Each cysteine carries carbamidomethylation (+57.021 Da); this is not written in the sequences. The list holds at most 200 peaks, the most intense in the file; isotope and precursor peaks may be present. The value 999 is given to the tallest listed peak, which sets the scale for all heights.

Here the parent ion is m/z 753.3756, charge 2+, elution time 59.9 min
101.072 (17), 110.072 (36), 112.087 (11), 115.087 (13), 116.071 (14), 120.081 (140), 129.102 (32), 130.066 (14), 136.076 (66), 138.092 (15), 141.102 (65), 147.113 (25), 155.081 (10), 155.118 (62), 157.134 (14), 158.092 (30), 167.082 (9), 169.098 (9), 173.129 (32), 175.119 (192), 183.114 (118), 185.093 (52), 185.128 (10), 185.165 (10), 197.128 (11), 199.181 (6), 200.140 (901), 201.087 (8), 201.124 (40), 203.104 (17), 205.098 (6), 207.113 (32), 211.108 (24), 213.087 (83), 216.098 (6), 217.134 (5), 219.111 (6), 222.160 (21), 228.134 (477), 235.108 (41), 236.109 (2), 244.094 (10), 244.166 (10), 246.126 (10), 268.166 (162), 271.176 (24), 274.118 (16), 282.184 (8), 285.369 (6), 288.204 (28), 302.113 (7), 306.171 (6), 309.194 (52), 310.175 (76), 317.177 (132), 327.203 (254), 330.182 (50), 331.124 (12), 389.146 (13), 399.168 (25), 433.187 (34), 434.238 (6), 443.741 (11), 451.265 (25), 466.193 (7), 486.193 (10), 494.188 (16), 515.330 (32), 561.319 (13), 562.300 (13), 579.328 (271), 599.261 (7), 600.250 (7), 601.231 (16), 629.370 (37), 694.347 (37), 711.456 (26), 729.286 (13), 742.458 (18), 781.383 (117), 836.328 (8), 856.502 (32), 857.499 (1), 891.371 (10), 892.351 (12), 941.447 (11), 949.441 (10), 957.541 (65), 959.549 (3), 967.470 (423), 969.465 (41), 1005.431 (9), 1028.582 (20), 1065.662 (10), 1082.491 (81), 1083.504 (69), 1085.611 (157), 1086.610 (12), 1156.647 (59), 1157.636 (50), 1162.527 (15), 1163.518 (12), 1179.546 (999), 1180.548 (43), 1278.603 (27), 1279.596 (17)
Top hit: NLVPDWSDQYIR - almost certain, 99%
Calculated monoisotopic mass: 1504.7310 Da; Precursor error: +3.7 ppm; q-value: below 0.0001; Protein match: Transcription elongation factor GreA (greA, A0AA87NKW6); Protein positions: 562-573; Neutral mass: 1504.737 Da; Order taken from the database: N1-L2
Annotation: y1 175.12, y2 288.20, y3 451.27, y4 579.33, y5 694.35, y6 781.38, y7 967.47, y8 1082.49, y9 1179.55, y10 1278.60, b2 228.13, b3 327.20, y1-NH3 158.09, y2-NH3 271.18, y3-NH3 434.24, y4-NH3 562.30, y9-NH3 1162.53, b2-NH3 211.11, b3-H2O 309.19, b3-NH3 310.18, a2 200.14, int. PD-CO 185.09, int. VP 197.13, int. PD 213.09, int. DQ-CO 216.10, int. DQ 244.09, int. WS-CO 246.13, int. WS 274.12, int. DW 302.11, int. SDQ 331.12, int. DWS 389.15, int. PDW 399.17, int. SDQY 494.19, int. PDWSDQ 729.29, immonium Q 101.07, immonium R-NH3 112.09, immonium Y 136.08, y8 isotope 1083.50, y9 isotope 1180.55, y10 isotope 1279.60

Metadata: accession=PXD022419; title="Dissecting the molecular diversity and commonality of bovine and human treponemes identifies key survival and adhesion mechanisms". Cleavage enzyme: trypsin. The measurements were made on Q Exactive.